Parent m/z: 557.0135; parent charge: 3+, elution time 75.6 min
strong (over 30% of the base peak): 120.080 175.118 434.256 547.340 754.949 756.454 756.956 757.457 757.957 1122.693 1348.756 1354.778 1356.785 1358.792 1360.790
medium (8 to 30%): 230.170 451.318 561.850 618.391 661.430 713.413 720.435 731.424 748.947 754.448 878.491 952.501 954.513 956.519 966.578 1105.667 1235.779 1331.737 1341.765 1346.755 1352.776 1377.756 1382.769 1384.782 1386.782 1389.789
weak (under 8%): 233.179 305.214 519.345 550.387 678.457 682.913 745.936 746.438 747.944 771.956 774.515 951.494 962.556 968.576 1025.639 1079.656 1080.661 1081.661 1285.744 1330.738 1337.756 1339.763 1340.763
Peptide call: [TMTpro]-ELPSFLGK[TMTpro]R[Methyl] (prob. 30%)
Assigned peaks: 1122.693 y7; 434.256 b1; 547.340 b2; 120.080 imm(F); 618.391 y8 2+; 731.424 b4; 661.430 y3-NH3; 561.850 y7 2+; 878.491 b5; 1235.779 y8; 1105.667 y7-NH3; 713.413 b4-H2O; 305.214 cleaved tag; 774.515 y4-NH3; 519.345 a2; 1025.639 y6; 678.457 y3

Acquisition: This one is from Homo sapiens. The protease here was trypsin. Spectra were acquired by HCD fragmentation; the instrument was Orbitrap Exploris 480.